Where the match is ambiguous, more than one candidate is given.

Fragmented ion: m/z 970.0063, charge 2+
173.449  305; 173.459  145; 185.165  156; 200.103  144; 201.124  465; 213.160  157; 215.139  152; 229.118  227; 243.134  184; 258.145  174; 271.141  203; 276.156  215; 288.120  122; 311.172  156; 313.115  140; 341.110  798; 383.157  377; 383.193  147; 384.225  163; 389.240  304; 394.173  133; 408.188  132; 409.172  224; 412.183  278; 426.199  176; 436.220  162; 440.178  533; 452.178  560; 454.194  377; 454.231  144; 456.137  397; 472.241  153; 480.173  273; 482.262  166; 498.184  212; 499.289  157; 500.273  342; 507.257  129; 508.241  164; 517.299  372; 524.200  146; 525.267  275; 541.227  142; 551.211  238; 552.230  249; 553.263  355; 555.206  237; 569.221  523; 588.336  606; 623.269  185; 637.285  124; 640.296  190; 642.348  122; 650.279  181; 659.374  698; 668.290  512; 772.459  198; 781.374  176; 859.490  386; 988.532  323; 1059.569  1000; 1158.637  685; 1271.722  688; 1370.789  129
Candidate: DLN[Ammonia-loss]GDAVLVAESIAAQIEK (prob. 70%)
Neutral mass: 1937.998 Da
Labelled peaks:
173.449  305 (none); 173.459  145 (none); 185.165  156 (int(VL-CO)); 200.103  144 (int(AQ)); 201.124  465 (a2); 213.160  157 (int(VL)); 215.139  152 (int(IE-CO)); 229.118  227 (b2); 243.134  184 (int(IE)); 258.145  174 (y2-H2O); 271.141  203 (int(AAQ)); 276.156  215 (y2); 288.120  122 (int(AES)); 311.172  156 (none); 313.115  140 (none); 341.110  798 (int(N[Ammonia-loss]GDA)); 383.157  377 (b4); 383.193  147 (none); 384.225  163 (int(IAAQ)); 389.240  304 (y3); 394.173  133 (none); 408.188  132 (none); 409.172  224 (none); 412.183  278 (none); 426.199  176 (none); 436.220  162 (none); 440.178  533 (none); 452.178  560 (none); 454.194  377 (none); 454.231  144 (none); 456.137  397 (none); 472.241  153 (none); 480.173  273 (b5-H2O); 482.262  166 (none); 498.184  212 (b5); 499.289  157 (y4-H2O); 500.273  342 (y4-NH3); 507.257  129 (none); 508.241  164 (none); 517.299  372 (y4); 524.200  146 (none); 525.267  275 (none); 541.227  142 (a6); 551.211  238 (b6-H2O); 552.230  249 (none); 553.263  355 (none); 555.206  237 (none); 569.221  523 (b6); 588.336  606 (y5); 623.269  185 (none); 637.285  124 (none); 640.296  190 (a7); 642.348  122 (y6-NH3); 650.279  181 (b7-H2O); 659.374  698 (y6); 668.290  512 (b7); 772.459  198 (y7); 781.374  176 (b8); 859.490  386 (y8); 988.532  323 (y9); 1059.569  1000 (y10); 1158.637  685 (y11); 1271.722  688 (y12); 1370.789  129 (y13)

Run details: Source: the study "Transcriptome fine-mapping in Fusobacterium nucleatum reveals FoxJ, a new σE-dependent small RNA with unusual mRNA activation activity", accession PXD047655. Derived from Fusobacterium nucleatum subsp. nucleatum ATCC 23726. Conditions of this sample: strain: ATCC 23726; material: cells; genome: NZ_CP028109.1. The protease here was trypsin. Spectra from Orbitrap Fusion, fragmentation method HCD.